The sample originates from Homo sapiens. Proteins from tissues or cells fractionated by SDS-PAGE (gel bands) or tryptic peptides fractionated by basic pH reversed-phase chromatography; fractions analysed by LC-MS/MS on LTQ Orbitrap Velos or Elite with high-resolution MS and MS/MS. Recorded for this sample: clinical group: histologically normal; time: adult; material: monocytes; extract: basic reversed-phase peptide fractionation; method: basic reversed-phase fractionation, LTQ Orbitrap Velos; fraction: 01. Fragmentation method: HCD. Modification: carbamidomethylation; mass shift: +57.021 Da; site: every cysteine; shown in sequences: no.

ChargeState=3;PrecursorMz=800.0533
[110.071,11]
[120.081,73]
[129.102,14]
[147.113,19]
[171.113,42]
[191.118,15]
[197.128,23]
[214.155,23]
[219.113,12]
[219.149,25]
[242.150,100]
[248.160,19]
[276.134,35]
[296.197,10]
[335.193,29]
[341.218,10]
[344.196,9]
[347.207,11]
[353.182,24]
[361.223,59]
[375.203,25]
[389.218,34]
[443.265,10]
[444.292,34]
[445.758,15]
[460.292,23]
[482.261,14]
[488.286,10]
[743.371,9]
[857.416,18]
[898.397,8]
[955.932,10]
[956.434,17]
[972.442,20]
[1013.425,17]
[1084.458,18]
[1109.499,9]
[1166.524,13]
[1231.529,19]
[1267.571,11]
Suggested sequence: LGAFVGGSAGNSLTGHN[+0.9840]NNFFSTK, fairly high, 90%; or LGAFVGGSAGNSLTGHNN[+0.9840]NFFSTK, very low, 5%
Chemical formula: C105H156N30O35
Matched intensity: 74%
Bond coverage: 14 of 23
Taxon: Homo sapiens
Neutral mass: 2397.138 Da
Ion assignments (best match):
b3	242.150
imm(F)	120.081
a4	361.223
b2	171.113
int(GAF)	276.134
b4	389.218
y3	335.193
int(GAFV)	375.203
a5	460.292
a3	214.155
y8	972.442
y1	147.113
y2	248.160
y7	857.416
y19++ isotope	956.434
int(AF-CO)	191.118
y1-H2O	129.102
y4	482.261
y10	1166.524
int(AF)	219.113
y11	1267.571
imm(H)	110.071
y19++	955.932
b5	488.286
y9	1109.499
y6	743.371